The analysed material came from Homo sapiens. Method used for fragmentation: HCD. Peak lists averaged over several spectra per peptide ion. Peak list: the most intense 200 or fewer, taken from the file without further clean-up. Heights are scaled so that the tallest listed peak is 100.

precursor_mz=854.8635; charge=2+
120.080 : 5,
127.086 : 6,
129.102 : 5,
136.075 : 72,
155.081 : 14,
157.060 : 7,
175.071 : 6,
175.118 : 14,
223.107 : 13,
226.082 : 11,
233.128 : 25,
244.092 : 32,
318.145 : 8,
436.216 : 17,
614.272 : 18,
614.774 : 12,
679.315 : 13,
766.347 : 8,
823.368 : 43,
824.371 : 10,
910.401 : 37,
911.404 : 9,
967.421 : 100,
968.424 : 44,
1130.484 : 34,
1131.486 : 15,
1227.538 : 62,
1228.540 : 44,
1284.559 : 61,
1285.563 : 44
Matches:
1) SSSYGPYGSGSGWSSSR: 99%
Modified residues: none
Chemical formula: C72H101N21O28
Intensity explained: 92%
Species: Homo sapiens
Stretches of unproven order: S3-Y4, G12-W13
Fragment matches:
int. GP-CO 127.086
imm. Y 136.075
int. GP 155.081
b2-H2O 157.060
b2 175.071
y1 175.118
b3-H2O 244.092
int. YGP 318.145
y4 436.216
y12++ 614.272
y12++ isotope 614.774
y6 679.315
y7 766.347
y8 823.368
y8 isotope 824.371
y9 910.401
y9 isotope 911.404
y10 967.421
y10 isotope 968.424
y11 1130.484
y11 isotope 1131.486
y12 1227.538
y12 isotope 1228.540
y13 1284.559
y13 isotope 1285.563